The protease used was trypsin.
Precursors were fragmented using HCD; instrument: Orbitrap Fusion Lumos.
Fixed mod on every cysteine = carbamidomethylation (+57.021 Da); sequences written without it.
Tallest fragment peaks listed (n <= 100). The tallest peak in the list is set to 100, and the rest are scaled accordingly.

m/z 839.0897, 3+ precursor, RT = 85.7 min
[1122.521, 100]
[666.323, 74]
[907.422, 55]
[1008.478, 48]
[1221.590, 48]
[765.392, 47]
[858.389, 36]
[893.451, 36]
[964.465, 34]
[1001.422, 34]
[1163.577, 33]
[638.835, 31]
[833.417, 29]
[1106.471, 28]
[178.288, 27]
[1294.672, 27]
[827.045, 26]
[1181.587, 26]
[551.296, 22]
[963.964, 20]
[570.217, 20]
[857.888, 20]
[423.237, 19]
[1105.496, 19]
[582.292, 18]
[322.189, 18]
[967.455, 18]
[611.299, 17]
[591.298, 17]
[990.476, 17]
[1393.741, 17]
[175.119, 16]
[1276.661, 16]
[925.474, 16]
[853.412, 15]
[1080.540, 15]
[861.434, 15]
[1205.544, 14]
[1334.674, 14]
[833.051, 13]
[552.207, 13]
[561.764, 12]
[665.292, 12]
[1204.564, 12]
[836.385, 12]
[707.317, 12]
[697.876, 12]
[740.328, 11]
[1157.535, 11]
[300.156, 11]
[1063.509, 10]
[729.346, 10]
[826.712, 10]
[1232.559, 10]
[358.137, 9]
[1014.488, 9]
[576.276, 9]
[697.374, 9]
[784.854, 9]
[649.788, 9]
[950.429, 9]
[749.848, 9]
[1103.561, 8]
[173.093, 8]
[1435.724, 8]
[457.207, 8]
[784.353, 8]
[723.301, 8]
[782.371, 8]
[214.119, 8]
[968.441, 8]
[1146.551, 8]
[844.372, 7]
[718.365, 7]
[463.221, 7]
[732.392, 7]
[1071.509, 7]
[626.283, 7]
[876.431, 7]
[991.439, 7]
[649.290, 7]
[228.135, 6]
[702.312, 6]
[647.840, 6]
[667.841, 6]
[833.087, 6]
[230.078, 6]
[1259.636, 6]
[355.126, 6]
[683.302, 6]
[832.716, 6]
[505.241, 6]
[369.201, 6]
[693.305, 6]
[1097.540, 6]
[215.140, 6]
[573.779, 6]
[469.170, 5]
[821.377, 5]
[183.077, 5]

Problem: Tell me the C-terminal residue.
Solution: The residue is arginine (R).

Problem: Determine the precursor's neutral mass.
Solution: Subtract 1.00728 from the m/z and multiply the result by 3: 2514.247 Da.

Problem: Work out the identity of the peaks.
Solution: {"y9": 1122.521, "y5": 666.323, "y8": 1008.478, "y10": 1221.590, "y6": 765.392, "y7": 893.451, "b10-H2O": 1163.577, "precursor-NH3+++": 833.417, "b11": 1294.672, "b10": 1181.587, "y4": 551.296, "EYYN internal": 570.217, "y3": 423.237, "y9-NH3": 1105.496, "y2": 322.189, "b8": 967.455, "y10++": 611.299, "y8-H2O": 990.476, "b12": 1393.741, "y1": 175.119, "b11-H2O": 1276.661, "b7": 853.412, "b9": 1080.540, "y11": 1334.674, "y9++": 561.764, "y10-NH3": 1204.564, "b7-NH3": 836.385, "b6": 740.328, "b3": 300.156, "b9-NH3": 1063.509, "NDQ internal": 358.137, "b8-NH3": 950.429, "y12": 1435.724, "VNDQ internal": 457.207, "b6-NH3": 723.301, "VN internal": 214.119, "y12++": 718.365, "b4": 463.221, "b5": 626.283, "y7-NH3": 876.431, "y5-NH3": 649.290, "NL internal": 228.135, "y11++": 667.841, "precursor-H2O+++": 833.087, "ND internal": 230.078, "YNLN internal": 505.241, "LT internal": 215.140}

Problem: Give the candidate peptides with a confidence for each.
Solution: IGEYYNLNLTIVNDQVDQTFR
Assignment confidence: 99%
Could also be: -

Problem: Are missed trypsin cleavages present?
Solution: No missed sites.

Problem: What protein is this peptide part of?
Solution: Phosphoglucomutase (pgm, P36938), residues 247 to 267.

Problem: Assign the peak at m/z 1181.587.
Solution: The ion b10 gives the peak at m/z 1181.587; it corresponds to the first 10 residues (IGEYYNLNLT), charge 1+.